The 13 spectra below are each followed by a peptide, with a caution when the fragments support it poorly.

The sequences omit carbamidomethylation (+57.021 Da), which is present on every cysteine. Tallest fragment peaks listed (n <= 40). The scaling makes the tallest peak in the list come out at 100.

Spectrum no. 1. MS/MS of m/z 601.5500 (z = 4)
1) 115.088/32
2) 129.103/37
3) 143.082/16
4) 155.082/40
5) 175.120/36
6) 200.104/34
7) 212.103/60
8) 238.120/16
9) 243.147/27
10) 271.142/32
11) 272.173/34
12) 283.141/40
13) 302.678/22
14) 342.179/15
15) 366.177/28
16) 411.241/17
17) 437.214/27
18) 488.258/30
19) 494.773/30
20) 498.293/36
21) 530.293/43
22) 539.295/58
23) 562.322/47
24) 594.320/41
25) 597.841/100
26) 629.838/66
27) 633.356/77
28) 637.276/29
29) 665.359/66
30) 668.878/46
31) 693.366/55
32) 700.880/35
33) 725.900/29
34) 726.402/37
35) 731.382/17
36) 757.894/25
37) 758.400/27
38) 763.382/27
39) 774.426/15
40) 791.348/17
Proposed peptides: no reliable match

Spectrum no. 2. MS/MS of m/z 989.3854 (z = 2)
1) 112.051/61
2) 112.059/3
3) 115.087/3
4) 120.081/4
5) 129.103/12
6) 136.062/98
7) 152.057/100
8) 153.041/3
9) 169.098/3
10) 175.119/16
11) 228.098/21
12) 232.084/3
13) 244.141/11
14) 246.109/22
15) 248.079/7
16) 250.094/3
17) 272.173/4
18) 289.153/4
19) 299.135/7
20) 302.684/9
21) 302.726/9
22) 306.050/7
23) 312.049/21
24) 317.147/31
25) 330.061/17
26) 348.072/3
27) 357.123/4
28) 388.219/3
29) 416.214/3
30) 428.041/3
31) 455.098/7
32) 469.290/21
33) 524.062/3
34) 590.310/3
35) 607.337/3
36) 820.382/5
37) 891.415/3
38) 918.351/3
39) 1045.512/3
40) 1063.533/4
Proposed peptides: no confident match

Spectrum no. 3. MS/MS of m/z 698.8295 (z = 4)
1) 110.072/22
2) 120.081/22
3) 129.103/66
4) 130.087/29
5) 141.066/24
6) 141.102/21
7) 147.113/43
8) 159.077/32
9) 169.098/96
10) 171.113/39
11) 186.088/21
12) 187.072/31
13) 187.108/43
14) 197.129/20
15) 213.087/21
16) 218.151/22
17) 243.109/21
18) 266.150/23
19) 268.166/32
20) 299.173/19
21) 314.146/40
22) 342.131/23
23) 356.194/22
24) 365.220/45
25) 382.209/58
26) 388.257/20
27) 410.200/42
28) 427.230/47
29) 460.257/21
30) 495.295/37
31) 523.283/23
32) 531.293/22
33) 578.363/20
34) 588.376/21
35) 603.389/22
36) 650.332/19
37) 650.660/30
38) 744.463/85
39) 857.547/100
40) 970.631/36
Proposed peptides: unidentified

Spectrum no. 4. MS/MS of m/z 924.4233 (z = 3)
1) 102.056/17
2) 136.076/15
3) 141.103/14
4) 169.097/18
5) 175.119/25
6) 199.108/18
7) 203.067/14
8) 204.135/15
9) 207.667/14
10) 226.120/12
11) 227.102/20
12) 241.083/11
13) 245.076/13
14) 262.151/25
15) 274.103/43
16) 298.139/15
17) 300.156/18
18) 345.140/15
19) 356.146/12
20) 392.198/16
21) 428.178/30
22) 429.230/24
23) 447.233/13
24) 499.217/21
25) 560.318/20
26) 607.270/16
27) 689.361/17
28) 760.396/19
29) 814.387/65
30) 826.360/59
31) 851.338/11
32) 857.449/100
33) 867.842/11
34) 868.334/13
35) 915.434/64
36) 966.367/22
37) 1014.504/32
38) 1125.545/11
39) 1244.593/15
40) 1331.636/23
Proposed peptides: no confident match

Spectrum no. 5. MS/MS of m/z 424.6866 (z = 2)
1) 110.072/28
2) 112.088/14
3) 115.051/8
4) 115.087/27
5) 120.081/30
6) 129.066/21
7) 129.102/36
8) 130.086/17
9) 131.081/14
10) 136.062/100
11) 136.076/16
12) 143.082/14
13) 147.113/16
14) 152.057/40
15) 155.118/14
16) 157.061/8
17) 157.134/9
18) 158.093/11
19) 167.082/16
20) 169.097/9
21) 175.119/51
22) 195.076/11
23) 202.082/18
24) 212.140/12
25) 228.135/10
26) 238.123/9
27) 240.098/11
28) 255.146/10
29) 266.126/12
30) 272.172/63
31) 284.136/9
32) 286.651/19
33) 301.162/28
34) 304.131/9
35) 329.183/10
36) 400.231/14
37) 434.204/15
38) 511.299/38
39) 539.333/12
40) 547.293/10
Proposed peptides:
- (-17.03)-QQGS(+79.97)LPR [0.50]
Annotated peaks: 272.172 [y2], 175.119 [y1], 511.299 [y5-H3PO4], 112.088 [imm. R-NH3], 158.093 [y1-NH3], 240.098 [b2], 255.146 [y2-NH3]

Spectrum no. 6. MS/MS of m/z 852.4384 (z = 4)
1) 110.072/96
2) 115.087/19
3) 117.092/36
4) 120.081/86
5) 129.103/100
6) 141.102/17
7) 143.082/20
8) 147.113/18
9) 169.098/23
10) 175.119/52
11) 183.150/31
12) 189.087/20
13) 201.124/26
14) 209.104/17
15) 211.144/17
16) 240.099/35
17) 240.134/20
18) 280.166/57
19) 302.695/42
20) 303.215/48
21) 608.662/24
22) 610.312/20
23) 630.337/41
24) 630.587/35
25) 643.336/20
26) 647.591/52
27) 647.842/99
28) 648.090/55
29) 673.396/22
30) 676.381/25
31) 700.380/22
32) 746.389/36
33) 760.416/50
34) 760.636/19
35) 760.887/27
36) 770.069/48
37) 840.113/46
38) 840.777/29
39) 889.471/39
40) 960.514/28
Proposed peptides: unassigned

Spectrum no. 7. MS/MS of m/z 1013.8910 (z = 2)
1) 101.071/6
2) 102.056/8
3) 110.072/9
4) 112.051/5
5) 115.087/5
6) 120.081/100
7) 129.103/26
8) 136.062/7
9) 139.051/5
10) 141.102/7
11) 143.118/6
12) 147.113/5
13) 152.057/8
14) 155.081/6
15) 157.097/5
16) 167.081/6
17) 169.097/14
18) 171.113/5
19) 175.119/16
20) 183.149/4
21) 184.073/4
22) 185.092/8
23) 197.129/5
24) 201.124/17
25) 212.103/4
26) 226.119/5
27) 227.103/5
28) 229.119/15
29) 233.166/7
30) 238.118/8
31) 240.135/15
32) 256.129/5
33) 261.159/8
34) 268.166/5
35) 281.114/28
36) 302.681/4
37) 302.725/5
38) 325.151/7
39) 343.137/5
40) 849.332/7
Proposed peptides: no reliable match

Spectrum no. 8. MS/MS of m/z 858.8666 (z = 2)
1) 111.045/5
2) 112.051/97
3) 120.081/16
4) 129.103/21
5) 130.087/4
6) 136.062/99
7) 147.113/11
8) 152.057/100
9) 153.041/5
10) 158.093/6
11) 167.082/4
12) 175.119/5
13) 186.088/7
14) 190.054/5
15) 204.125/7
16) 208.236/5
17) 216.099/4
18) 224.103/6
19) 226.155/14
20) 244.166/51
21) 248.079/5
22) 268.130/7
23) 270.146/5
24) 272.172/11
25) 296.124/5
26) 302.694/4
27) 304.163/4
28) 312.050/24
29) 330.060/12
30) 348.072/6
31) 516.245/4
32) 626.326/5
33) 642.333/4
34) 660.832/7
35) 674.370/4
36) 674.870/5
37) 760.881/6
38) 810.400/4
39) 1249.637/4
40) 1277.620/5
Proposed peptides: none found

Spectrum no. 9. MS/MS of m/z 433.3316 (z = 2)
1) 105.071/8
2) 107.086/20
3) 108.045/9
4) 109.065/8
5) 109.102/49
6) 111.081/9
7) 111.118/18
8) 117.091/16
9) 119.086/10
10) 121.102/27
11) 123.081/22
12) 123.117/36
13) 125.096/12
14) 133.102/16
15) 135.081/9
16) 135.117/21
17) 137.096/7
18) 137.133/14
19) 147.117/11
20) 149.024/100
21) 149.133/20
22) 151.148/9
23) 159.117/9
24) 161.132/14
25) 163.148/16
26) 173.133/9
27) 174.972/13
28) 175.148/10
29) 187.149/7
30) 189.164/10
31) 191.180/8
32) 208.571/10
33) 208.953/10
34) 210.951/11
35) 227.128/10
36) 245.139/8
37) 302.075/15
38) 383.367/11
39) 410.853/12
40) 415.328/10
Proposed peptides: no confident match

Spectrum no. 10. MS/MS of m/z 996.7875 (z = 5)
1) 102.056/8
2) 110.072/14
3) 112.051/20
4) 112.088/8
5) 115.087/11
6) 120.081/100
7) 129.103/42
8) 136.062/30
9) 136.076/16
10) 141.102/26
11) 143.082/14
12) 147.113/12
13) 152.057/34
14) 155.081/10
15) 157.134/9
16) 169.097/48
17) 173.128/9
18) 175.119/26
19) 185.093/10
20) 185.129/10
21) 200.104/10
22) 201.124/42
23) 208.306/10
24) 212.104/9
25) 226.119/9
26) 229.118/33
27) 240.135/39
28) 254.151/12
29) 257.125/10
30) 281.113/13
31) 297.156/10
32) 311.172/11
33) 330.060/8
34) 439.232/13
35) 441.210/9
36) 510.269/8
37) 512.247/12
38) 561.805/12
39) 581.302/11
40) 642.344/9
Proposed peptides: no confident match

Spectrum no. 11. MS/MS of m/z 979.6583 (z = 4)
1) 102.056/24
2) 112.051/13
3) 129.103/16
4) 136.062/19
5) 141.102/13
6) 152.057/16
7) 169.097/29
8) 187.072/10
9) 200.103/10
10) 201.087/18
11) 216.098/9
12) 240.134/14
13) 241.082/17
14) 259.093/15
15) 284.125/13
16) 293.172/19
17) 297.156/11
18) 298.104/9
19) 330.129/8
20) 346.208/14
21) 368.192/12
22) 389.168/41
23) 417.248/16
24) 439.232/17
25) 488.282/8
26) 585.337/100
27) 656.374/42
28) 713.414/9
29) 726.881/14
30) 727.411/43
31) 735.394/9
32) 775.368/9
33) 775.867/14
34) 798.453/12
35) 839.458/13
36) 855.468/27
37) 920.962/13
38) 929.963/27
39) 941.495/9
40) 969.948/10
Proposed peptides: not identified

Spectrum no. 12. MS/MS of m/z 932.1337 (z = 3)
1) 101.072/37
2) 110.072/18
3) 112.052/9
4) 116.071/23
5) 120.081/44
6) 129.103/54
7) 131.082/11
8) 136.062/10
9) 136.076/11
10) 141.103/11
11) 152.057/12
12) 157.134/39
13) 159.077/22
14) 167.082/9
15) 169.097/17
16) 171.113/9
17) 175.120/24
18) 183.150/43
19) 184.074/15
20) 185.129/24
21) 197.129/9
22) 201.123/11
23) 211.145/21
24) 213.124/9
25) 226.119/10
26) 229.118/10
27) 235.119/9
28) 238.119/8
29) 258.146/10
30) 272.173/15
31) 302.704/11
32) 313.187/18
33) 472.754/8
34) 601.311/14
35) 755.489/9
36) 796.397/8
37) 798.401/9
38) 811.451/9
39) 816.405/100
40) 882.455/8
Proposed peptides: none found

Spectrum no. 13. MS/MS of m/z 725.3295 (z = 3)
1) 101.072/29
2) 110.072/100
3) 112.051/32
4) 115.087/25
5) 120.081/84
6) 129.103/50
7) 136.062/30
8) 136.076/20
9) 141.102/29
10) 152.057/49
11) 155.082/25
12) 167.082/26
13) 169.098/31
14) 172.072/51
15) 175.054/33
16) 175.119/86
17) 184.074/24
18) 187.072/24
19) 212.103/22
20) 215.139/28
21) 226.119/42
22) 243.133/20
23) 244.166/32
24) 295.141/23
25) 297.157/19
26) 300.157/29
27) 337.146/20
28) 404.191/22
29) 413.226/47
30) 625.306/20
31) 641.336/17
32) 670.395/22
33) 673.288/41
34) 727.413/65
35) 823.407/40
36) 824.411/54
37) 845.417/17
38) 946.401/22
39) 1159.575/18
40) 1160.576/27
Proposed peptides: no peptide assigned

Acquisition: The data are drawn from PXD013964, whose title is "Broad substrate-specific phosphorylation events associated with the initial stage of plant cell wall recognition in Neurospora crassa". In terms of species, the sample is from Neurospora crassa. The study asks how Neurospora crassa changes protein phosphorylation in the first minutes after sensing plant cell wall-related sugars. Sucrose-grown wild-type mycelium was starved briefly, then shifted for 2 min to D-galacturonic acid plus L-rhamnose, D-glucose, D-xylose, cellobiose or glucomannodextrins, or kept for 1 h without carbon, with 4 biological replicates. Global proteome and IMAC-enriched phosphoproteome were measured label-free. The digest was prepared with trypsin. MS instrument: Q Exactive.